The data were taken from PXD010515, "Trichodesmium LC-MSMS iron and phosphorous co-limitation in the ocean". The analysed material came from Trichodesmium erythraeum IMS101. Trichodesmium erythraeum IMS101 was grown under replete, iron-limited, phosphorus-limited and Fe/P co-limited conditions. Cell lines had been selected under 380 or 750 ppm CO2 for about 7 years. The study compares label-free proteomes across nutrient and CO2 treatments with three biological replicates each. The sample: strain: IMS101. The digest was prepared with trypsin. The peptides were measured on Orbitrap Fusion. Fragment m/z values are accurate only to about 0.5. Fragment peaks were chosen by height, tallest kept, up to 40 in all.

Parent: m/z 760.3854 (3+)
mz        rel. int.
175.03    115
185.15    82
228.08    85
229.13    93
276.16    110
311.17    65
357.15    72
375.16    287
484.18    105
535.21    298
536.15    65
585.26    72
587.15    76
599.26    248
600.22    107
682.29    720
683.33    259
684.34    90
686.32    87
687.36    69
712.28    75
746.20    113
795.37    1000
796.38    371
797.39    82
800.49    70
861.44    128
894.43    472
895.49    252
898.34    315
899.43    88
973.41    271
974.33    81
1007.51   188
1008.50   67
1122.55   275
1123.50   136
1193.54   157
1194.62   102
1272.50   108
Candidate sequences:
- NLM[+15.9949]PLTGDDIADLVLFC[+57.0215]VTR (0.99)
Mods: oxidation on M3 and carbamidomethylation on C17
Bonds covered: 13 of 19
Source protein: Short-chain dehydrogenase/reductase SDR (Tery_0205, Q119Y0)
Protein positions: 212-231
Precursor neutral mass: 2278.134 Da
Order taken from the database: N1-L2, M3-L5, G7-D9, C17-V18
Interpreted peaks: 175.03 = y1, 276.16 = y2, 535.21 = y4, 682.29 = y5, 795.37 = y6, 894.43 = y7, 1007.51 = y8, 1122.55 = y9, 1193.54 = y10, 228.08 = b2, 585.26 = b5, 686.32 = b6, 973.41 = b9, 1272.50 = b12, 375.16 = y3 or b3, 536.15 = y4 iso1, 683.33 = y5 iso1, 796.38 = y6 iso1, 895.49 = y7 iso1, 974.33 = b9 iso1, 1008.50 = y8 iso1, 1123.50 = y9 iso1, 1194.62 = y10 iso1